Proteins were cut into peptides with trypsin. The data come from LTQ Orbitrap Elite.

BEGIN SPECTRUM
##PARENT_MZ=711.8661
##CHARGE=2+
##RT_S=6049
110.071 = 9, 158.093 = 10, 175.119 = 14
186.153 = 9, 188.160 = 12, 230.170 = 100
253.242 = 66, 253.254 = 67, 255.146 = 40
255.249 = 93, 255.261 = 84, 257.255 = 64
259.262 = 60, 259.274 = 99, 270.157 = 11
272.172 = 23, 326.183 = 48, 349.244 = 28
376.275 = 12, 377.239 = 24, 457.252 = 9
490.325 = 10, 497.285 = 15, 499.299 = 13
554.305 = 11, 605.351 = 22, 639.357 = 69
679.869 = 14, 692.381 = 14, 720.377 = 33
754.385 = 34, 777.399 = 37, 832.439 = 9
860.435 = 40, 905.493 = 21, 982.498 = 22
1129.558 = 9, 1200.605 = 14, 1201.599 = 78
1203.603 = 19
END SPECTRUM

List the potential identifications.
[+229.1629]-FLDDGM[+15.9949]VQPR
Confidence: near certain

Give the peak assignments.
175.119 y1 | 272.172 y2 | 499.299 y4 | 377.239 b1 | 490.325 b2 | 605.351 b3 | 720.377 b4 | 777.399 b5 | 158.093 y1-NH3 | 255.146 y2-NH3 | 639.357 y6-CH4SO | 754.385 y7-CH4SO | 982.498 y9-CH4SO | 860.435 b6-CH4SO | 349.244 a1 | 692.381 a4 | 679.869 parent-CH4SO++ | 230.170 tag ion